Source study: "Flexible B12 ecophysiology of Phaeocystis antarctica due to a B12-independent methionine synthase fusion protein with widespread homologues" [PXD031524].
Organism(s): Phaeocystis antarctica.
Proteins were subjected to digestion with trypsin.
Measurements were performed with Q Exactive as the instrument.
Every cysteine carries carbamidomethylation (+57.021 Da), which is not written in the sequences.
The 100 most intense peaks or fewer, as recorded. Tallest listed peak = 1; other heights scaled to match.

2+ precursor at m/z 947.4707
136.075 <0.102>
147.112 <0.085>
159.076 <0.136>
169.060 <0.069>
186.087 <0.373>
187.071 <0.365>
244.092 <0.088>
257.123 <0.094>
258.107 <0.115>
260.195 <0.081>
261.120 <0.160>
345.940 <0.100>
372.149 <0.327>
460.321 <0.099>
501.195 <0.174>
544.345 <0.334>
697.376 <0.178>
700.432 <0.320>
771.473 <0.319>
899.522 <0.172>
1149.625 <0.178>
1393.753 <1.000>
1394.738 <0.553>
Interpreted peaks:
147.11: y1 +K
260.20: y2 +I
544.35: y5 +GQV
700.43: y7 +GV
771.47: y8 +A
899.52: y9 +Q
1149.63: y11 +SY
1393.75: y13 +PF
697.38: y13++
187.07: b2 +DA
244.09: b3 +G
372.15: b4 +Q
501.20: b5 +E
169.06: b2-H2O
159.08: a2
186.09: int GQ
257.12: int AGQ
258.11: int QE
136.08: imm(Y)
Peptide: DAGQEPFSYQAGVGQVIK
Confidence: 0.99
Mods: none
Chemical formula: C84H128N22O28
Bonds covered: 11 of 17
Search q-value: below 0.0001
Observed mass: 1892.927 Da
Residues the ladder does not order: D1-A2, P6-F7, S8-Y9, G12-V13, G14-V16